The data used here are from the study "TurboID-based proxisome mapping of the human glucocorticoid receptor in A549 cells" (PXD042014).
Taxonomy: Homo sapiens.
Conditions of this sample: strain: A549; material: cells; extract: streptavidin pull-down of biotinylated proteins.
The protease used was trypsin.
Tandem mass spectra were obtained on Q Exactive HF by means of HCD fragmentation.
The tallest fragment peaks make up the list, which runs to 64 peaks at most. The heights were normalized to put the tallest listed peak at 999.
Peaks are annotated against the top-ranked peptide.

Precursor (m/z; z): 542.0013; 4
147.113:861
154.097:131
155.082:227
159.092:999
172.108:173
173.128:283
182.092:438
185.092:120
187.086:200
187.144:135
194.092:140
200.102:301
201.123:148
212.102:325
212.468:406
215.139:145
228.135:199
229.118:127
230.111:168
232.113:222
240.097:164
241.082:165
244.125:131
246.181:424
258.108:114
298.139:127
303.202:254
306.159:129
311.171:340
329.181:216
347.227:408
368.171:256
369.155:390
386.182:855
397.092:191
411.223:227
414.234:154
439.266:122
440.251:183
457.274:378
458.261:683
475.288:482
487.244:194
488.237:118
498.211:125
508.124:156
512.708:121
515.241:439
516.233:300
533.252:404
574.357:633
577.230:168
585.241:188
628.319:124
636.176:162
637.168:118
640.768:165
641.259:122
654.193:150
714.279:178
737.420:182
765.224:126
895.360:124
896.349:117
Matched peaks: {"147.113": "y1", "246.181": "y2", "347.227": "y3", "475.288": "y4", "574.357": "y5", "737.420": "y6", "200.102": "b2", "386.182": "b3", "533.252": "b4", "457.274": "y4-H2O", "458.261": "y4-NH3", "182.092": "b2-H2O", "368.171": "b3-H2O", "369.155": "b3-NH3", "515.241": "b4-H2O", "628.319": "b5-H2O", "895.360": "b7-H2O", "896.349": "b7-NH3", "172.108": "a2", "173.128": "int(TV-CO)", "201.123": "int(TV)", "228.135": "int(VQ)", "240.097": "int(EQ-H2O)", "258.108": "int(EQ)", "311.171": "int(VQT-H2O)", "329.181": "int(VQT)", "397.092": "int(E(al)NE)", "159.092": "imm(W)"}
What it could be:
1. QAWFIENEEQEYVQTVK, carrying an aluminium ion in place of three protons (+23.958 Da) at an undetermined site, 90%
Protein: Annexin A1 (ANXA1, P04083)
Location: 10-26
Organism: Homo sapiens